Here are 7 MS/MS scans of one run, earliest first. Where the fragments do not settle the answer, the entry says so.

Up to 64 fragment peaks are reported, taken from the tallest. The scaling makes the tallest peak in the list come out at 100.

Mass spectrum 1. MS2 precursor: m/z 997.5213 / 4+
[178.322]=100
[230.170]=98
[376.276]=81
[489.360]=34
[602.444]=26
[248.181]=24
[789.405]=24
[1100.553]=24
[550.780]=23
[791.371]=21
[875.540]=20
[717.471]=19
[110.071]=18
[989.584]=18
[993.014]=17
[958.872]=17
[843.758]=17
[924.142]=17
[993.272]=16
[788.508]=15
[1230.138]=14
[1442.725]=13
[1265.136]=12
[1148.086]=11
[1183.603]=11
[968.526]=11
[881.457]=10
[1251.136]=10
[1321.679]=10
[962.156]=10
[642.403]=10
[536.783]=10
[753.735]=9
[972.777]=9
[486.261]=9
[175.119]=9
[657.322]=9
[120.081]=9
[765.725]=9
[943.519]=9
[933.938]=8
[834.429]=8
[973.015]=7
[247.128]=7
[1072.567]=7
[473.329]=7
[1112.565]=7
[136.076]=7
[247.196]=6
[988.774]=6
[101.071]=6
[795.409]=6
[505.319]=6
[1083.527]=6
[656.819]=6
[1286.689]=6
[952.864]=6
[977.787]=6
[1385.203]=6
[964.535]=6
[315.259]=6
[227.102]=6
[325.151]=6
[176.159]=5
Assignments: y1 +K(tmt) = 376.28; y2 +L = 489.36; b6++ = 486.26; b7 +E = 1100.55; b7++ = 550.78; b9++ +PD = 656.82; y10-NH3 = 1321.68; y22-H2O++ = 1385.20; b7-NH3 = 1083.53; b12-H2O++ = 791.37; b15-H2O++ = 933.94; b16-H2O++ = 1112.57; b17-H2O++ = 1148.09; immonium Q = 101.07; immonium Y = 136.08; tag ion = 230.17; b9++ isotope = 657.32
Proposed peptide: (tmt)-QREEQAEPDGTEVADK(tmt)AGYLMGLNSAEM(ox)LK(tmt) at M+3
Assignment confidence: 30%
Also possible: (tmt)-QREEQAEPDGTEVADK(tmt)AGYLM(ox)GLNSAEMLK(tmt) at M+3, 30%; none of these, 40%
The peaks do not settle the modification site.
Measured neutral mass: 3986.056 Da (M+3 peak)

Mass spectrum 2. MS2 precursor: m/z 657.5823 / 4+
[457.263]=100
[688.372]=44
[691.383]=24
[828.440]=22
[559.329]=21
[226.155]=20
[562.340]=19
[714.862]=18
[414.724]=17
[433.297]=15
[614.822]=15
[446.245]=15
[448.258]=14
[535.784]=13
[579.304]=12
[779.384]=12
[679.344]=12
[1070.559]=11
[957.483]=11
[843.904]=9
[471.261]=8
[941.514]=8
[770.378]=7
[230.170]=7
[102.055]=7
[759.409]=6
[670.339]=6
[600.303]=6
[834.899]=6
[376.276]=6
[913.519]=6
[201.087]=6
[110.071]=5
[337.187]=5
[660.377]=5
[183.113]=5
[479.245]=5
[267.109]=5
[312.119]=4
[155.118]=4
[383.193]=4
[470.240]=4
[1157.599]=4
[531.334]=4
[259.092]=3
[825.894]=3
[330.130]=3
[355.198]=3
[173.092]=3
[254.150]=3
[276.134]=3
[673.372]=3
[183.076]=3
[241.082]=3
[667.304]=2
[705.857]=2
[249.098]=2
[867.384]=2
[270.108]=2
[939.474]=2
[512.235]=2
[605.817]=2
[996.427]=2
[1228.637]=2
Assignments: y1 +K(tmt) = 376.28; y2 +G = 433.30; y3 +E = 562.34; y4 +E = 691.38; y5++ +H = 414.72; y6 +E = 957.48; y6++ = 479.25; y7++ +L = 535.78; y8 +S = 1157.60; y8++ = 579.30; y9 +A = 1228.64; y9++ = 614.82; y10++ +E = 679.34; y11++ +A = 714.86; y12++ +E = 779.38; y13++ +E = 843.90; b2 +(tmt)-SE = 446.25; b3 +L = 559.33; b7 = 941.51; b8 +E = 1070.56; y4-H2O = 673.37; y4-H2O++ = 337.19; y6-H2O = 939.47; y6-H2O++ = 470.24; y9-H2O++ = 605.82; y10-H2O++ = 670.34; y11-H2O++ = 705.86; y12-H2O++ = 770.38; y13-H2O++ = 834.90; a3 = 531.33; a7 = 913.52; internal EA-CO = 173.09; internal Q(-nh3)A = 183.08; internal EA = 201.09; internal EE-H2O = 241.08; internal EH-H2O = 249.10; internal EE = 259.09; internal EH = 267.11; internal Q(-nh3)AS = 270.11; internal EEA-H2O = 312.12; internal EEA = 330.13; internal LQ(-nh3)AS = 383.19; immonium E = 102.06; immonium H = 110.07; tag ion = 230.17
Proposed peptide: (tmt)-SELQ(-nh3)ASLEEAEASLEHEEGK(tmt)
Assignment confidence: 70%
Also possible: none of these, 30%
Measured neutral mass: 2626.300 Da

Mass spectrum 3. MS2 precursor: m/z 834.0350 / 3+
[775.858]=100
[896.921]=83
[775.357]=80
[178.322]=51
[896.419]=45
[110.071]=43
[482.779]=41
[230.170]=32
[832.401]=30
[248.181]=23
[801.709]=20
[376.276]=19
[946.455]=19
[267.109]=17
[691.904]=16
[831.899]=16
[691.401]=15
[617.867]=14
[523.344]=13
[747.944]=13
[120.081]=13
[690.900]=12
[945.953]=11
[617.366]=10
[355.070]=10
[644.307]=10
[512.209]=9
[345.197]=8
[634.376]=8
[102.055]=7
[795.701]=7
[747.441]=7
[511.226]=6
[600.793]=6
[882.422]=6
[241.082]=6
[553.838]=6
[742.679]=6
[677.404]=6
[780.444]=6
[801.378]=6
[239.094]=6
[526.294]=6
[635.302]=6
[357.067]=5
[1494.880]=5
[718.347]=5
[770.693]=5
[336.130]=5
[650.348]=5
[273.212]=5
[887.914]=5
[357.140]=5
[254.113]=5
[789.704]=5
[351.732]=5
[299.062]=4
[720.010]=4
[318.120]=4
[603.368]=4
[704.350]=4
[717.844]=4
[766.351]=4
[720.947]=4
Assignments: b1 +(tmt)-D = 345.20; b2++ +K(tmt) = 351.73; b4++ +FD = 482.78; b5++ +S = 526.29; b6++ +C(mmts) = 600.79; b7++ +S = 644.31; b8++ +F = 717.84; b9++ +D = 775.36; b10++ +L = 831.90; b11++ +E = 896.42; b12++ +V = 945.95; y5-H3PO4 = 512.21; b7-H2O++ = 635.30; b9-H2O++ = 766.35; b11-NH3++ = 887.91; prec-H3PO4+++ = 801.38; immonium E = 102.06; immonium H = 110.07; immonium F = 120.08; tag ion = 230.17; b8++ isotope = 718.35; b9++ isotope = 775.86; b10++ isotope = 832.40; b11++ isotope = 896.92; b12++ isotope = 946.46
Proposed peptide: (tmt)-DK(tmt)FDSC(mmts)SFDLEVHES(ph)TG
Assignment confidence: 75%
Also possible: (tmt)-DK(tmt)FDSC(mmts)SFDLEVHEST(ph)G, 20%
The peaks do not settle the modification site.
Measured neutral mass: 2499.083 Da

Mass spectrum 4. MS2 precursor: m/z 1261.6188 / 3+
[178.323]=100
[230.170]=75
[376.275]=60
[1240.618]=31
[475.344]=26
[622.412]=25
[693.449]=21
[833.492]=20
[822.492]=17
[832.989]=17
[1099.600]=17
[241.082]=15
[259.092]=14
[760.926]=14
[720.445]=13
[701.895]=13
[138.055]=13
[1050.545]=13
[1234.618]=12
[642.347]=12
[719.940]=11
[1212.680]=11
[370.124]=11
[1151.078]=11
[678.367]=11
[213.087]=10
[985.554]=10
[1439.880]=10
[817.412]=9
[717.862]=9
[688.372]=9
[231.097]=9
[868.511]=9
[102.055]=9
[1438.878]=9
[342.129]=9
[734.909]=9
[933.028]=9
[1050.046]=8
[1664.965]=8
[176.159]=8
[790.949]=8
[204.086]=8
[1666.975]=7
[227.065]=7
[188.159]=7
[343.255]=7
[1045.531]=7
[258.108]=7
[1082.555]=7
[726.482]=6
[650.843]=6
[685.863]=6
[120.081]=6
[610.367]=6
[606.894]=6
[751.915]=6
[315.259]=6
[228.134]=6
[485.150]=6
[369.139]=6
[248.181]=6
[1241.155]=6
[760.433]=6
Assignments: y1 +K(tmt) = 376.28; y2 +V = 475.34; y3 +F = 622.41; y4 +A = 693.45; y5 +E = 822.49; y6 +Y = 985.55; y7 +N = 1099.60; y8 +I = 1212.68; b1 +(tmt)-L = 343.26; b4 +TED = 688.37; b5 +E = 817.41; b7 +VE = 1045.53; b8++ +K(tmt) = 701.90; a1 = 315.26; immonium E = 102.06; immonium F = 120.08; tag ion = 230.17
Proposed peptide: (tmt)-LTEDEVEK(tmt)LM(ox)AGQEDSN(deam)GC(mmts)INYEAFVK(tmt)
Assignment confidence: 60%
Also possible: (tmt)-LTEDEVEK(tmt)LM(ox)AGQEDSNGC(mmts)INYEAFVK(tmt) at M+1, 25%; (tmt)-LTEDEVEK(tmt)LM(ox)AGQ(deam)EDSNGC(mmts)INYEAFVK(tmt), 5%
A deamidated peptide is hard to tell from a heavier isotope of the unmodified one.
Measured neutral mass: 3781.835 Da

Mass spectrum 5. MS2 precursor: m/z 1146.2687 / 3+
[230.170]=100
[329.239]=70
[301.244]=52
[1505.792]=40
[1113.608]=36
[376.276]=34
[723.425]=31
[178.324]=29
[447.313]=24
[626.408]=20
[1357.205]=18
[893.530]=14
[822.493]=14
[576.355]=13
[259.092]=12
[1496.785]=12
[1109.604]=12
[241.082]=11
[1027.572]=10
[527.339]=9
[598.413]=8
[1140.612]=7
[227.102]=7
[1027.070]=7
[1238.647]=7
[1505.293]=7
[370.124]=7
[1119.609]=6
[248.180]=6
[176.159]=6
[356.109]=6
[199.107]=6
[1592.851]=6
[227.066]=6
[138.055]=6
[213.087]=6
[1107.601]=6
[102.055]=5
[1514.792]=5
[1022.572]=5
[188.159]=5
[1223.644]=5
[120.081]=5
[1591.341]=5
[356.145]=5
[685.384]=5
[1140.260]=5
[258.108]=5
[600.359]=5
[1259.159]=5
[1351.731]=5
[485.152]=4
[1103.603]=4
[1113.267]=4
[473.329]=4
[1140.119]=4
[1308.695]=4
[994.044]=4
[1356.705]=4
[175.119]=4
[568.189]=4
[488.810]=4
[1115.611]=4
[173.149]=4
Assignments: y1 +K(tmt) = 376.28; y2 +A = 447.31; y3 +E = 576.36; y4 +F = 723.43; y5 +V = 822.49; y6 +A = 893.53; y7 +E = 1022.57; y8 +S = 1109.60; y9 +E = 1238.65; y10 +L = 1351.73; b1 +(tmt)-V = 329.24; b3 +PT = 527.34; b4 +V = 626.41; b7++ +PPR = 488.81; y24-H3PO4++ = 1356.71; y27-H3PO4++ = 1505.29; b10-H3PO4++ = 600.36; b18-H3PO4++ = 994.04; a1 = 301.24; a4 = 598.41; prec-H3PO4+++ = 1113.27; prec-NH3+++ = 1140.26; internal PT = 199.11; immonium E = 102.06; immonium F = 120.08; tag ion = 230.17; prec-H3PO4+++ isotope = 1113.61; y24-H3PO4++ isotope = 1357.21; y27-H3PO4++ isotope = 1505.79
Proposed peptide: (tmt)-VPTVPPRPGS(ph)SLSGSIENLESEAVFEAK(tmt) at M+1
Assignment confidence: 75%
Also possible: (tmt)-VPTVPPRPGSSLSGS(ph)IENLESEAVFEAK(tmt) at M+1, 10%; (tmt)-VPTVPPRPGSSLS(ph)GSIENLESEAVFEAK(tmt) at M+1, 10%; (tmt)-VPTVPPRPGSS(ph)LSGSIENLESEAVFEAK(tmt) at M+1, 5%
The peaks do not settle the modification site.
Measured neutral mass: 3435.784 Da (M+1 peak)

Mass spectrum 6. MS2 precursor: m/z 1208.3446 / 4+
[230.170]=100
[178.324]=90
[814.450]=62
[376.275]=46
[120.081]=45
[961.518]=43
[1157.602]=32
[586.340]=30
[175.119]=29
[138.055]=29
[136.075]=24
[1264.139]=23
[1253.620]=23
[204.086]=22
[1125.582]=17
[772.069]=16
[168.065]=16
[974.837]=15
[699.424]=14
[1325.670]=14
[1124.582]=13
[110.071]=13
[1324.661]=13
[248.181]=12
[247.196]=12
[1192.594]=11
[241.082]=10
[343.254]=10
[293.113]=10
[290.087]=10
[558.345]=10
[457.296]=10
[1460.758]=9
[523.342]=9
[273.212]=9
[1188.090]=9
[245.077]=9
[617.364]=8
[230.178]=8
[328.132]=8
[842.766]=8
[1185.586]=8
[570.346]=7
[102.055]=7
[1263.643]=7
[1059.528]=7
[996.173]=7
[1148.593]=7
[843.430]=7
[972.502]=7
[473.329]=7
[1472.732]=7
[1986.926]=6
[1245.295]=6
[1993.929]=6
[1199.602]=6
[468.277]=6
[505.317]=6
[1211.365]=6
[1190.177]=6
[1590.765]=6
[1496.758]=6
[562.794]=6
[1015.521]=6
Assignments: y1 +R = 175.12; y3 +HR = 468.28; y7 = 972.50; y8 +S = 1059.53; y17++ = 1157.60; y17+++ = 772.07; y19++ +PD = 1263.64; y19+++ = 842.77; b1 +(tmt)-L = 343.25; b2 +N = 457.30; b3 +E = 586.34; b4 +I = 699.42; b5 +D = 814.45; b6 +F = 961.52; b7 +Y = 1124.58; b8 +E = 1253.62; b9 +A = 1324.66; y17-H2O++ = 1148.59; a3 = 558.35; internal YE = 293.11; internal PDK(tmt) = 570.35; immonium E = 102.06; immonium H = 110.07; immonium F = 120.08; immonium Y = 136.08; tag ion = 230.17; b7 isotope = 1125.58; y19++ isotope = 1264.14; b9 isotope = 1325.67
Proposed peptide: (tmt)-LNEIDFYEAFMEEPMTIPDK(tmt)PNSEEEIVSFVEEHRR at M+2
Assignment confidence: 90%
Explained intensity: 58% | Measured neutral mass: 4829.349 Da (M+2 peak)

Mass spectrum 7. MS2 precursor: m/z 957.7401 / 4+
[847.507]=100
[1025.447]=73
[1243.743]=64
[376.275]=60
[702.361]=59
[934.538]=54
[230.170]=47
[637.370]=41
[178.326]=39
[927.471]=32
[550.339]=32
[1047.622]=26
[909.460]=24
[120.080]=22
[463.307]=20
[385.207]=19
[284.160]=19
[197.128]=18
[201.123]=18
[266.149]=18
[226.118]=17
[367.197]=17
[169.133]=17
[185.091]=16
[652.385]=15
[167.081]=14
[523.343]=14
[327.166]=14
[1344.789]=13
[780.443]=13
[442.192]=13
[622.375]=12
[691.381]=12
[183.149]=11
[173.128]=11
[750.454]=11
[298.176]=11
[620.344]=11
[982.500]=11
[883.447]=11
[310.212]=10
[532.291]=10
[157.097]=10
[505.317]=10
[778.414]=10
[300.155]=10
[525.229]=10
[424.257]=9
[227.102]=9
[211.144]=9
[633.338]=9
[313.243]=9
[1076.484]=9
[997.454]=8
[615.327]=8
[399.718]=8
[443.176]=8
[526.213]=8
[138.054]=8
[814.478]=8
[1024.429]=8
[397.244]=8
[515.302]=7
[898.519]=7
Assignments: y1 +K(tmt) = 376.28; y2 +S = 463.31; y3 +S = 550.34; y4 +S = 637.37; y5 +L = 750.45; y6 +P = 847.51; y6++ = 424.26; y7 +S = 934.54; y8 +L = 1047.62; y10 +PV = 1243.74; y10++ = 622.38; y11 +T = 1344.79; y14++ +PSV = 814.48; b3 +(tmt)-SNT = 532.29; b4 +T = 633.34; b7 +S(ph)PQ = 1025.45; y4-NH3 = 620.34; b4-H2O = 615.33; b5-H3PO4 = 702.36; b7-H3PO4 = 927.47; a7 = 997.45; internal PS-CO = 157.10; internal PS-H2O = 167.08; internal VP-CO = 169.13; internal SL-CO = 173.13; internal PL-CO = 183.15; internal PS = 185.09; internal VP = 197.13; internal SL = 201.12; internal PL = 211.14; internal PQ = 226.12; internal VPS-H2O = 266.15; internal VPS = 284.16; internal VTP = 298.18; internal LAD = 300.16; internal PVL = 310.21; internal PQT = 327.17; internal PSVT = 385.21; internal VTPV = 397.24; internal PQTD = 442.19; immonium F = 120.08; tag ion = 230.17
Proposed peptide: (tmt)-SNTTS(ph)PQPQTDTFSLADVPSVTPVLSPLSSSK(tmt) at M+1
Assignment confidence: 85%
Also possible: none of these, 15%
Explained intensity: 79% | Measured neutral mass: 3826.931 Da (M+1 peak)

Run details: organism=Mus musculus. Experimental condition: strain: C57BL/6J; material: quadriceps muscle; extract: TiO2 phosphopeptide enrichment (acetyl-lysine flow-through); sex: female; mixed groups: young, aged, aged + Corylin, pooled reference. The digesting enzyme was trypsin. Data acquired on Orbitrap Fusion Lumos.